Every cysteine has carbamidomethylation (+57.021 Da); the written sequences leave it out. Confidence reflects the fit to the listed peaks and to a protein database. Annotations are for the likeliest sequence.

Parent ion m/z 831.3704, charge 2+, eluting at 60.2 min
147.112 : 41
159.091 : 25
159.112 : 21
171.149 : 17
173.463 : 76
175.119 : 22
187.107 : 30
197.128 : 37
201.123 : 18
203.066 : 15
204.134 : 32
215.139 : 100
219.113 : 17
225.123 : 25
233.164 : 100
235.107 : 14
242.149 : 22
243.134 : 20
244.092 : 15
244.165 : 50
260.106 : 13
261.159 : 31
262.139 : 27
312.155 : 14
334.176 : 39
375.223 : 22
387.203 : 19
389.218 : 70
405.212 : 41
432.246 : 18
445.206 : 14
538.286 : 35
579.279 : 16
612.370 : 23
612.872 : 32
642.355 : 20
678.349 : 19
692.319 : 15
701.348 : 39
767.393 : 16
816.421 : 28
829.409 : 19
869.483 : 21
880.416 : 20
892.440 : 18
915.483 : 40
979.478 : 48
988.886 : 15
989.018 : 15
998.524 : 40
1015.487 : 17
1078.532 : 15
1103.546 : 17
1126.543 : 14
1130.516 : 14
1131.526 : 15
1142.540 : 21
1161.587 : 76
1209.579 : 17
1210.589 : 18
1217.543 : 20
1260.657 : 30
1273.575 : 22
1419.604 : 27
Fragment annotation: 147.112 = y(1); 262.139 = y(2); 375.223 = y(3); 538.286 = y(4); 701.348 = y(5); 829.409 = y(6); 1015.487 = y(7); 1130.516 = y(8); 1217.543 = y(9); 1419.604 = y(11); 243.134 = b(2); 225.123 = b(2)-H2O; 312.155 = b(3)-H2O; 215.139 = a(2); 159.091 = Imm-W; 1131.526 = y(8) isotope
Call: ELSDSDWQYYLDK
Match confidence: almost certain
Close rivals: none close
Chemical formula: C75H104N16O27; Theoretical neutral mass: 1660.7257 Da; Mass error: +0.3 ppm; Matched intensity: 26%; Bond coverage: 10 of 12; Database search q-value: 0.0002; Precursor neutral mass: 1660.726 Da; Stretches of unproven order: E1-L2, S3-D4

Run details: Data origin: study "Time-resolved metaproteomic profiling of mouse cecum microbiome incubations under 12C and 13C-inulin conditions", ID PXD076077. Cleavage enzyme: trypsin. Instrument and fragmentation method: Orbitrap Fusion, HCD.